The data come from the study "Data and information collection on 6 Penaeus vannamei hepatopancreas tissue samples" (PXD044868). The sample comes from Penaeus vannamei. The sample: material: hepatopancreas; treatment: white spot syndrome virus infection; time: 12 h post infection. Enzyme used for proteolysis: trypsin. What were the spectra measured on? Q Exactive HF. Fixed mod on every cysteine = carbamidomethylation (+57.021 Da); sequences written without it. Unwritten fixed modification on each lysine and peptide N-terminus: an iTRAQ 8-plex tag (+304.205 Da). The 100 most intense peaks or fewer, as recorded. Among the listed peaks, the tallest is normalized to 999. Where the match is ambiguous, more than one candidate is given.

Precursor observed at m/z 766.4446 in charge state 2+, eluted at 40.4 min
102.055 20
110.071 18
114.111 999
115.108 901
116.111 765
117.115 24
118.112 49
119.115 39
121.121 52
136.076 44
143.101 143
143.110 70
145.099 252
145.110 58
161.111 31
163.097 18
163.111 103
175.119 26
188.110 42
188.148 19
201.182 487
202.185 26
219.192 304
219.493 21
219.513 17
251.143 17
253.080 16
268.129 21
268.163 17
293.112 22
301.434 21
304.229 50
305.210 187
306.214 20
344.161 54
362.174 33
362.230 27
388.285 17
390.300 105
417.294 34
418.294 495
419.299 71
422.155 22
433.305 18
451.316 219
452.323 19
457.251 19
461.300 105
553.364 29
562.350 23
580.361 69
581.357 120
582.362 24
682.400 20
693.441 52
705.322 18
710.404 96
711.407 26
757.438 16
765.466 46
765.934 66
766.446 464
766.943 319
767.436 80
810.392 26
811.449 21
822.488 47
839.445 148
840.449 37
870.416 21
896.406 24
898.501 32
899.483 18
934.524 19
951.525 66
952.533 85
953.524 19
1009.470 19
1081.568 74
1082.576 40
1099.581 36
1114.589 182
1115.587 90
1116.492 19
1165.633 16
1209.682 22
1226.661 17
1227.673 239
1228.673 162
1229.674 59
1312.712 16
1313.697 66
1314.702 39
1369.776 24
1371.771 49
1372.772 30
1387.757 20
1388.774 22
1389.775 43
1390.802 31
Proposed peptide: IYEELEK
Probability: 0.65
Lower-ranked matches: IYEEIEK (0.35)
Leucine and isoleucine cannot be told apart here.
Assignments, assuming the first: immonium E 102.055, reporter ion 114.111, reporter ion 115.108, reporter ion 116.111, reporter ion 117.115, reporter ion 118.112, reporter ion 119.115, reporter ion 121.121, immonium Y 136.076, cleaved tag 305.210, cleaved tag+i 306.214, a1 390.300, b1 418.294, b1+i 419.299, int YEE 422.155, y1-H2O 433.305, y1 451.316, y1+i 452.323, a2 553.364, y2-H2O 562.350, y2 580.361, b2 581.357, b2+i 582.362, a3 682.400, y3 693.441, b3 710.404, b3+i 711.407, parent-H2O^2 757.438, parent^2 766.446, parent^2+i 766.943, a4 811.449, y4 822.488, b4 839.445, b4+i 840.449, b5-H2O 934.524, y5 951.525, b5 952.533, b6 1081.568, b6+i 1082.576, y6 1114.589, y6+i 1115.587